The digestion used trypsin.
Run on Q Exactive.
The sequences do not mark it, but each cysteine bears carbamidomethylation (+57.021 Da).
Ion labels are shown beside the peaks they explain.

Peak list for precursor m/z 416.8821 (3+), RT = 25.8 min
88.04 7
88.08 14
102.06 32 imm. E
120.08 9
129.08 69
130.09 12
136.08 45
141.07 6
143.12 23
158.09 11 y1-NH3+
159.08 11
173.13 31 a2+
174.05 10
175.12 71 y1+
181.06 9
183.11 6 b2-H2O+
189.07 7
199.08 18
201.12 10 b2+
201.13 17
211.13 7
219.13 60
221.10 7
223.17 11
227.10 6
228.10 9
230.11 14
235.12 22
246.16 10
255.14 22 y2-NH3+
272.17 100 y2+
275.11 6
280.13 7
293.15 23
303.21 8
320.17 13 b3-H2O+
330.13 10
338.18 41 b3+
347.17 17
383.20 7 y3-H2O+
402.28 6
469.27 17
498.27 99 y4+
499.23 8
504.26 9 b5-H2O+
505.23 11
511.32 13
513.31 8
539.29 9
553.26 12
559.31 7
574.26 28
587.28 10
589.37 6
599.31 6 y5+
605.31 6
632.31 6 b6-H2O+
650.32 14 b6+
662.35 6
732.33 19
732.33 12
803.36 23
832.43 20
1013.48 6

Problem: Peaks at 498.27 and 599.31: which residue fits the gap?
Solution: For a gap of 101.04, the match is threonine (T), with residue mass 101.05.

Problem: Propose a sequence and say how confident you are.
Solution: SLHPSQTPEPR
Estimated probability: 0.99

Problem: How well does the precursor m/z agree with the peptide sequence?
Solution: The calculated m/z equals 416.8826; accordingly, the error equals -1.1 ppm.